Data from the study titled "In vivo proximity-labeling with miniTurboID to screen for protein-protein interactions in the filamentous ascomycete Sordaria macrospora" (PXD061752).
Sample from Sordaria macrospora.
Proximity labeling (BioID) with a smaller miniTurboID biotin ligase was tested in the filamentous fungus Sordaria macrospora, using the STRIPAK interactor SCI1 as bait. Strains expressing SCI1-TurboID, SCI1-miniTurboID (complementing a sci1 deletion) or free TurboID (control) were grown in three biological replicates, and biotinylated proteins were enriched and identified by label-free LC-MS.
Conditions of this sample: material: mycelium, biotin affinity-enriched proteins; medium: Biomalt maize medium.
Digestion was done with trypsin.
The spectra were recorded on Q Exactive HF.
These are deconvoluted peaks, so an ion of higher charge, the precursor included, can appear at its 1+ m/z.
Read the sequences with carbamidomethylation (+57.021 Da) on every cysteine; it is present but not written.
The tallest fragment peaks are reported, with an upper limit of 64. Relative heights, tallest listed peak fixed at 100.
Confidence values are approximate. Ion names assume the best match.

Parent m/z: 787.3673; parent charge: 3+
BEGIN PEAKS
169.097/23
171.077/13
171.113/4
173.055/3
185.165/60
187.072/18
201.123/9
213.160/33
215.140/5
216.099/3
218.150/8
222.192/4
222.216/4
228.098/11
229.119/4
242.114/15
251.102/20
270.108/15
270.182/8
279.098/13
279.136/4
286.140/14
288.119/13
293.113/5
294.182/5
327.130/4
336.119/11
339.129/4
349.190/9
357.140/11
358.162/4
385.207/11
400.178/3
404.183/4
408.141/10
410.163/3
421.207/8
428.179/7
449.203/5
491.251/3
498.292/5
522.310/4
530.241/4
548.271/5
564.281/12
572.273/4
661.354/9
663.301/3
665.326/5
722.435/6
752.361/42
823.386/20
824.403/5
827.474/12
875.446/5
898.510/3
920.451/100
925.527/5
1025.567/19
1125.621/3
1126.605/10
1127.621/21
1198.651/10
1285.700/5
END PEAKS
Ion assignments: 218.150 -> y2 +AK; 349.190 -> y3 +M; 564.281 -> y5 +SQ; 665.326 -> y6 +T; 752.361 -> y7 +S; 920.451 -> y9 +PA; 213.160 -> b2 +VL; 491.251 -> b4 +YD; 548.271 -> b5 +G; 661.354 -> b6 +L; 875.446 -> b8 +VD; 201.123 -> y2-17; 185.165 -> a2; 169.097 -> internal PA; 171.113 -> internal GL; 173.055 -> internal DG; 216.099 -> internal SQ; 251.102 -> internal YD-28; 270.182 -> internal GLV; 279.098 -> internal YD; 286.140 -> internal DGL; 293.113 -> internal YE; 336.119 -> internal YDG; 385.207 -> internal DGLV; 408.141 -> internal DYE; 449.203 -> internal LYDG
Leading candidate: VLYDGLVDYEDGTPASTSQMAK, probability 99%
Theoretical neutral mass: 2359.0890 Da | Error: -3.8 ppm | Intensity explained: 59% | Backbone bonds with an ion: 11 of 21 | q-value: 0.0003 | Source protein: quinol--cytochrome-c reductase (SMACR_08476, A0A8S8ZGR1) | Residues: 237-258 | Organism: Sordaria macrospora